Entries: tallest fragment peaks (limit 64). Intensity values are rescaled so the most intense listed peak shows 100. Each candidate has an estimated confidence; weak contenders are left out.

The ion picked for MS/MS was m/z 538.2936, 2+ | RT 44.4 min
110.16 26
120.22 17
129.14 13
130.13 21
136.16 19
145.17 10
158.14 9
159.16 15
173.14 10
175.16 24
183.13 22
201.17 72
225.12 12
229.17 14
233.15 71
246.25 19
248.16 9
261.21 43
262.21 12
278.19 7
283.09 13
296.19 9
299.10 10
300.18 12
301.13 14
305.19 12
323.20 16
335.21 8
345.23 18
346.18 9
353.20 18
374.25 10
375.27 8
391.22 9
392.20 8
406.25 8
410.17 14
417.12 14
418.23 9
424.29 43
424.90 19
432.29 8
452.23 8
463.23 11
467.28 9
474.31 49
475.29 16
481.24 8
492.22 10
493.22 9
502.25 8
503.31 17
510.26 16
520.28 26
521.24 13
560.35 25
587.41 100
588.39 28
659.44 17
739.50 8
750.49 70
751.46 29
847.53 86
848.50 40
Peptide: EVPYIEVAR
Posterior probability: 0.99
Other candidates: none
Modifications: none
Chemical formula: C49H78N12O15
Monoisotopic mass: 1074.5710 Da
Precursor mass error: +1.6 ppm
Bond coverage: 7 of 8
Organism: Trypanosoma brucei
Peak annotations: [(136.16, "immonium Y"), (158.14, "y1-NH3"), (175.16, "y1"), (201.17, "a2"), (229.17, "b2"), (246.25, "y2"), (345.23, "y3"), (424.29, "y7(2+)"), (474.31, "y4"), (475.29, "y4 M+1"), (587.41, "y5"), (588.39, "y5 M+1"), (750.49, "y6"), (751.46, "y6 M+1"), (847.53, "y7"), (848.50, "y7 M+1")]

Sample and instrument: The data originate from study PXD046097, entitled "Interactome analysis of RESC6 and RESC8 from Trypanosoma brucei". Source organism: Trypanosoma brucei. Conditions of this sample: strain: procyclic form 29-13; material: mitochondrial extract; extract: streptavidin pulldown of biotinylated proteins; genotype: RESC6-TurboID, RESC14 RNAi. The protease used was trypsin. Fragment spectra were generated by HCD and measured on Orbitrap Fusion Lumos. MS2 resolution: low (0.5 m/z tolerance).